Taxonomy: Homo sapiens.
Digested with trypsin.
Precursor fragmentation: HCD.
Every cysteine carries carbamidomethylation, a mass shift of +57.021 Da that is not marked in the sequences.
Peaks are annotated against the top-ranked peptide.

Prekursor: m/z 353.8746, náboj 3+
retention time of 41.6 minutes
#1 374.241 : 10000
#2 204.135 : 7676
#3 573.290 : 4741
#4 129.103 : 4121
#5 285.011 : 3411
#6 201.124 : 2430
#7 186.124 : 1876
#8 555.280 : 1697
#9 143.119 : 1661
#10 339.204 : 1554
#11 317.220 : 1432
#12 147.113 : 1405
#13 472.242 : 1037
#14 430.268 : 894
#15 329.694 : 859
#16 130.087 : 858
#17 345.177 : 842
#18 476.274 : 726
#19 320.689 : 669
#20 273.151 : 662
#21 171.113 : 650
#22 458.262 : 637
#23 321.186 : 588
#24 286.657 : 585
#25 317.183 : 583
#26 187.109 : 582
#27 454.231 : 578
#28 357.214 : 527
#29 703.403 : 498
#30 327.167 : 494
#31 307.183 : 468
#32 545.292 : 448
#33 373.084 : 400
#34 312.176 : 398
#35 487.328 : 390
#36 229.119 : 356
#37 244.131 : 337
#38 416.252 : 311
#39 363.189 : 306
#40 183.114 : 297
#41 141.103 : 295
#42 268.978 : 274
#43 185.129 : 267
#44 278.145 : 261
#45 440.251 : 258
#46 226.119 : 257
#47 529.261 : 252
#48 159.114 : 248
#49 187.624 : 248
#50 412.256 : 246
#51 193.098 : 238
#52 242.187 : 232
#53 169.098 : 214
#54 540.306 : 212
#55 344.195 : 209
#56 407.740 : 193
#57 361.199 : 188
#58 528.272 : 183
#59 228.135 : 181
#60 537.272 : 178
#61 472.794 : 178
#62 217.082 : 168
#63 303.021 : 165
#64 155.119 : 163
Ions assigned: y1 = 147.113; y2 = 204.135; y3 = 317.220; y3^2 = 159.114; y4 = 374.241; y4^2 = 187.624; y5 = 487.328; y7 = 703.403; y8^2 = 416.252; y9^2 = 472.794; b2 = 229.119; b3 = 357.214; b4 = 472.242; b5 = 573.290; y1-H2O = 129.103; y1-NH3 = 130.087; y2-H2O = 186.124; y2-NH3 = 187.109; y8-NH3^2 = 407.740; b3-H2O = 339.204; b4-H2O = 454.231; b5-H2O = 555.280; b5-H2O^2 = 278.145; a2 = 201.124; a5 = 545.292; LG-CO internal = 143.119; LG internal = 171.113; DT internal = 217.082; GLG internal = 228.135; LK internal = 242.187; KD internal = 244.131; KDT-H2O internal = 327.167; KDT internal = 345.177; LKDT internal = 458.262
Suggested sequence: N[+0.9840]LKDTLGLGK
Conf.: 0.50
Runners-up: N[+0.9840]LKDTLGIGK, probability 0.50
The sequence fits with Ile and with Leu.
Observed mass: 1058.602 Da